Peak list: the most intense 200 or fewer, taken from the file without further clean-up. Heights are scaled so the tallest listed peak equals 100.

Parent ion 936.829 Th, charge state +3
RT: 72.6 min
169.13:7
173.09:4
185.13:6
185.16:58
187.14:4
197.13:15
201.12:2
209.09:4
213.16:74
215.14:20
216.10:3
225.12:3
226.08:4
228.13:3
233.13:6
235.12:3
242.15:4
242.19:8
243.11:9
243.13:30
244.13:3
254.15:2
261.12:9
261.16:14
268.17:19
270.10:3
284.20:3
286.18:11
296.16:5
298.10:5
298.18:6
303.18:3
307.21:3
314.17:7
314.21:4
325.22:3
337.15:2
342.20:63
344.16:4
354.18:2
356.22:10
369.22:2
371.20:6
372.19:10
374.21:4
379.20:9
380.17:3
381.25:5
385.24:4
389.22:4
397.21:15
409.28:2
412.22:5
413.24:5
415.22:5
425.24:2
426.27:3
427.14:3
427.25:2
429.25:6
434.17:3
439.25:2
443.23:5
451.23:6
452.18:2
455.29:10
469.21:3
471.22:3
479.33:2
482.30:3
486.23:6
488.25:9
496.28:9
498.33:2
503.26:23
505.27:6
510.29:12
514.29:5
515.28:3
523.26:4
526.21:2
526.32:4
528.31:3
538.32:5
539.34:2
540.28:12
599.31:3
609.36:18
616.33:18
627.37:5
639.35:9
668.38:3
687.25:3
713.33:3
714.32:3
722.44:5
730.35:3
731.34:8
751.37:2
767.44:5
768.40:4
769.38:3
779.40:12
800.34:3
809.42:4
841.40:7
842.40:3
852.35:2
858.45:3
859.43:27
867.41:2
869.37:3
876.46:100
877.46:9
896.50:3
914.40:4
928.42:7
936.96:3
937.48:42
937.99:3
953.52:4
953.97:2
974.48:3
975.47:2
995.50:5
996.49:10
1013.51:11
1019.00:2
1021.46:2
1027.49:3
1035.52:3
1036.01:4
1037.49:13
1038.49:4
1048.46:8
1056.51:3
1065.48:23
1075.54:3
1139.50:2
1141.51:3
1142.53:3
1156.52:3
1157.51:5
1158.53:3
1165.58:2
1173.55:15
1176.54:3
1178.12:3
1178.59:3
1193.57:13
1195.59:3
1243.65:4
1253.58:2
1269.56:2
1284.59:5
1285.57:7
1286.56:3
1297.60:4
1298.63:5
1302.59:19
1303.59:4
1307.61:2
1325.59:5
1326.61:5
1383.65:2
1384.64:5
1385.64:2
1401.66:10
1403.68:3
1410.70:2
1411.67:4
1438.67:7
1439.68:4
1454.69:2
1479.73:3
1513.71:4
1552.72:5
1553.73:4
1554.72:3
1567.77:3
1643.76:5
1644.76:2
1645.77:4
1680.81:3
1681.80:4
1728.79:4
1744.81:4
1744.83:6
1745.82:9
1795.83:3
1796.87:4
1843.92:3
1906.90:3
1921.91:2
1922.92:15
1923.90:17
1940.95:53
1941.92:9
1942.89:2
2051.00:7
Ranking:
- VLEIATIKPVTNQVEC(cam)HPYLNQNK: firm
Molecular formula: C124H202N34O38S; Share of listed intensity explained: 60%; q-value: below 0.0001; Order taken from the database: V1-L2, I7-K8, P9-V10, N12-Q13, C16-H17, Y19-L20, N23-K24
Assignments: 169.13: internal PV-CO, 173.09: internal AT, 185.13: internal IA, 185.16: a2, 187.14: internal TI-CO, 197.13: internal PV, 201.12: internal VT, 213.16: b2, 215.14: internal TI, 216.10: internal TN, 225.12: internal LE-H2O, 228.13: internal QV, 233.13: internal PY-CO, 235.12: internal HP, 242.19: internal IK, 243.11: internal NQ, 243.13: internal LE, 244.13: y2-NH3, 261.12: internal PY, 261.16: y2, 268.17: internal IAT-H2O, 270.10: internal C(cam)H-CO, 286.18: internal IAT, 296.16: internal EIA-H2O, 298.10: internal C(cam)H, 298.18: internal PVT, 314.17: internal EIA, 314.21: a3, 325.22: internal KPV, 342.20: b3, 344.16: internal TNQ, 356.22: internal LEI, 371.20: y3-H2O, 372.19: y3-NH3, 374.21: internal PYL, 389.22: y3, 412.22: internal PVTN, 415.22: internal EIAT, 426.27: b8-NH3 2+, 427.14: internal EC(cam)H, 455.29: b4, 471.22: internal NQVE, 486.23: y4-NH3, 488.25: internal PYLN, 498.33: a5, 503.26: y4, 526.21: internal VEC(cam)H, 526.32: b5, 540.28: internal PVTNQ, 609.36: b6-H2O, 627.37: b6, 639.35: internal PVTNQV, 722.44: b7-H2O, 730.35: internal PYLNQN, 779.40: y6, 859.43: y7-NH3, 876.46: y7, 877.46: y7 isotope, 996.49: y8-NH3, 1156.52: y9-NH3, 1173.55: y9, 1284.59: y10-H2O, 1285.57: y10-NH3, 1286.56: y10-NH3 isotope, 1302.59: y10, 1303.59: y10 isotope, 1383.65: y11-H2O, 1384.64: y11-NH3, 1385.64: y11-NH3 isotope, 1401.66: y11, 1643.76: y13, 1644.76: y13 isotope, 1645.77: y13 2nd isotope, 1744.81: y14, 1922.92: y16-H2O, 1940.95: y16, 2051.00: y17-H2O

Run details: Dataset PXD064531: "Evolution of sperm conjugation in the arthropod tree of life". Conditions of this sample: organism: Cuerna striata; material: spermatostyles (pooled from several males); extract: SDS-PAGE gel slice, in-gel tryptic digest; fraction: gel slice 2. The proteins underwent trypsin digestion. Source instrument: Orbitrap Fusion Lumos.